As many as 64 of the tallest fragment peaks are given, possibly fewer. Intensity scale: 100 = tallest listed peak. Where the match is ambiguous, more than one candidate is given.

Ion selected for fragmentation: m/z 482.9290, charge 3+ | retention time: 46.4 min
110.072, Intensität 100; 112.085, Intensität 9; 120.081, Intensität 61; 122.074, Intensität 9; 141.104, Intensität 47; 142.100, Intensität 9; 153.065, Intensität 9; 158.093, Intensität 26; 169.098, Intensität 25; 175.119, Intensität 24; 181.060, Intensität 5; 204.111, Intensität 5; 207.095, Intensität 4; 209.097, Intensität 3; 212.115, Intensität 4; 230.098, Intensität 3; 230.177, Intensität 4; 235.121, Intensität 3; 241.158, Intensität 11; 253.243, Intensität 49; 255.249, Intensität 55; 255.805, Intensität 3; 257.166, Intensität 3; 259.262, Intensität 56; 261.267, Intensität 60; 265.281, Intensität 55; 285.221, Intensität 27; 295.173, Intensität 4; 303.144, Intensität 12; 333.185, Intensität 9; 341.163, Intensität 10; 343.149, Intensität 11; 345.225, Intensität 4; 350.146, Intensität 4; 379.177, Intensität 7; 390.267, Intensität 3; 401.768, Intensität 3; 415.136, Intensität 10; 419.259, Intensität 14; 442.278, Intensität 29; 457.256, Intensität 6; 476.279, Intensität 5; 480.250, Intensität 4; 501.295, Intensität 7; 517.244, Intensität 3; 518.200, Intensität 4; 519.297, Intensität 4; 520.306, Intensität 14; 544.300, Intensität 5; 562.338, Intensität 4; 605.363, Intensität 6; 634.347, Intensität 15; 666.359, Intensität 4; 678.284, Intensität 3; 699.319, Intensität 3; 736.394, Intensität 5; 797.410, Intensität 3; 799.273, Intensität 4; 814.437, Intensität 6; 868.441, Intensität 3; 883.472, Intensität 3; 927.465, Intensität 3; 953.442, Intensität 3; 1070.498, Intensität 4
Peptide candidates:
1. [TMTpro]-NTNFSHPAVR (prob. 99%)
Monoisotopic mass: 1445.7700 Da; Intensity explained: 32%; Measured neutral mass: 1445.765 Da
Annotated peaks: y1 (175.119), y3 (345.225), y4 (442.278), b1 (419.259), b2 (520.306), b3 (634.347), b5 (868.441), y1-NH3 (158.093), imm H (110.072), imm F (120.081)

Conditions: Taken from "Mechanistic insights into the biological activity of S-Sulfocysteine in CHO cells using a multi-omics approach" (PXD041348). organism=Cricetulus griseus. Sample details: run type: fraction series; strain: CHO-K1 GS; material: cells; extract: tryptic peptides, high pH reversed-phase fraction; fraction: fraction 3. The protease used was trypsin. Acquired on timsTOF Pro.